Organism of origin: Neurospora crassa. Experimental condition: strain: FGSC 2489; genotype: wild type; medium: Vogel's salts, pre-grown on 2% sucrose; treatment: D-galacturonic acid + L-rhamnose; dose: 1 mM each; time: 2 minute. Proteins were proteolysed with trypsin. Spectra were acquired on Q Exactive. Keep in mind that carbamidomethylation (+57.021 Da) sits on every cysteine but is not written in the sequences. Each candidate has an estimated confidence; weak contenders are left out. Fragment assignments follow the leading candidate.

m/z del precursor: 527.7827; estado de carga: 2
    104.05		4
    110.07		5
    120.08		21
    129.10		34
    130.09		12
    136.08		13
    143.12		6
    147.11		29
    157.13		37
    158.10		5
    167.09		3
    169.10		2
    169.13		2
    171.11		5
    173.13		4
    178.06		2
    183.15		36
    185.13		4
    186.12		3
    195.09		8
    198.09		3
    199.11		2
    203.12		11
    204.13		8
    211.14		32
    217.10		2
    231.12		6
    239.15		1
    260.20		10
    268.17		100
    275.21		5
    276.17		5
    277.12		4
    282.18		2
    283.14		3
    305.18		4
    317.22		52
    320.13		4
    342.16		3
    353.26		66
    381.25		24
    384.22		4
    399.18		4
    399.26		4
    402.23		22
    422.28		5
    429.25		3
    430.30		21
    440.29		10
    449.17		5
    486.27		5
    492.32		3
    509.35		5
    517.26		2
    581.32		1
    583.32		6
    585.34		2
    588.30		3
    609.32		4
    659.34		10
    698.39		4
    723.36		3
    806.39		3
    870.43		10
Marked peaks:
imm. F: 120.08
y1-H2O: 129.10
y1-NH3: 130.09
y1: 147.11
a2: 157.13
b2: 185.13
y2: 275.21
y3: 422.28
y5: 698.39
y7: 870.43
First choice: AIGDFEFKK
ID confidence: 99%
Mods: none | Chemical formula: C50H75N11O14 | Error: +1.3 ppm | Matched intensity: 22% | Taxon: Neurospora crassa | Measured neutral mass: 1053.551 Da